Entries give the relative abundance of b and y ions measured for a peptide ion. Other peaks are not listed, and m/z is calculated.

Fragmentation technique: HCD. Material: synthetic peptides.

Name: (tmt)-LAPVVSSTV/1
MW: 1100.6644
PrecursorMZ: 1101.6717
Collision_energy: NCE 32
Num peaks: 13
219.134 10 y2
343.254 509 b1
393.198 10 y4
414.291 999 b2
492.266 30 y5
511.344 100 b3
610.413 450 b4
688.388 110 y7
709.481 360 b5
759.425 50 y8
796.513 160 b6
883.545 70 b7
984.593 50 b8

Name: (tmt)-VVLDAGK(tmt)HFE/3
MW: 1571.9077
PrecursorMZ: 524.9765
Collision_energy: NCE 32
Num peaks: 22
148.060 20 y1
295.129 150 y2
329.239 70 b1
395.226 30 y4++
423.737 40 y5++
428.307 120 b2
432.188 130 y3
459.256 799 y6++
516.769 20 y7++
541.391 70 b3
571.371 999 b7++
573.311 20 y8++
622.845 50 y9++
639.900 390 b8++
656.418 979 b4
727.455 40 b5
784.477 30 b6
789.446 20 y4
846.467 40 y5
917.504 30 y6
1032.531 30 y7
1145.615 20 y8

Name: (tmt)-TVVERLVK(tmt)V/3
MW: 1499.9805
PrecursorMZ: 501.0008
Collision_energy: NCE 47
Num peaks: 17
118.086 30 y1
331.218 619 b1
407.753 220 b5++
422.303 100 y5++
430.286 999 b2
464.295 40 b6++
475.344 789 y2
486.824 40 y6++
513.829 40 b7++
529.355 729 b3
536.358 70 y7++
574.413 370 y3
585.892 50 y8++
658.397 340 b4
687.497 230 y4
814.498 30 b5
1026.651 30 b7

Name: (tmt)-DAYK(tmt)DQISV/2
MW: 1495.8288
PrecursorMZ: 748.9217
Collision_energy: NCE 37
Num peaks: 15
205.118 40 y2
345.197 260 b1
416.234 100 b2
468.781 70 b4++
526.295 999 b5++
576.827 50 y8++
579.298 60 b3
590.324 559 b6++
646.866 190 b7++
690.382 100 b8++
918.546 20 y6
1051.582 20 b5
1081.609 20 y7
1152.646 40 y8
1179.641 10 b6

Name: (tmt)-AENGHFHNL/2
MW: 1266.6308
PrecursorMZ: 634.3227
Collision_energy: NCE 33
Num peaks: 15
246.145 90 y2
301.207 30 b1
369.690 320 b5++
383.204 689 y3
430.250 80 b2
443.224 260 b6++
511.754 869 b7++
530.272 170 y4
544.293 70 b3
568.775 999 b8++
601.314 260 b4
738.373 789 b5
838.395 30 y7
885.442 929 b6
1022.501 60 b7

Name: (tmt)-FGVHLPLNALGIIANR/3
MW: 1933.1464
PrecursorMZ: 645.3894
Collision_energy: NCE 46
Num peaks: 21
175.119 140 y1
289.162 30 y2
322.198 20 y6++
335.697 240 b4++
360.199 50 y3
377.239 100 b1
392.239 40 b5++
434.260 519 b2
440.766 10 b6++
473.283 60 y4
533.328 999 b3
554.329 10 b8++
586.367 30 y5
643.389 220 y6
670.387 310 b4
756.473 90 y7
783.471 50 b5
827.510 60 y8
941.553 90 y9
1054.637 30 y10
1151.690 50 y11

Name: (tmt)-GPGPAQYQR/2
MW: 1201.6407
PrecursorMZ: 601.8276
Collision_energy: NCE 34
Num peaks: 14
175.119 939 y1
287.192 929 b1
303.178 80 y2
441.266 490 b3
458.735 250 y8++
466.241 100 y3
594.299 120 y4
609.356 569 b5
737.414 999 b6
762.389 100 y6
819.411 110 y7
900.478 470 b7
916.464 879 y8
1028.536 549 b8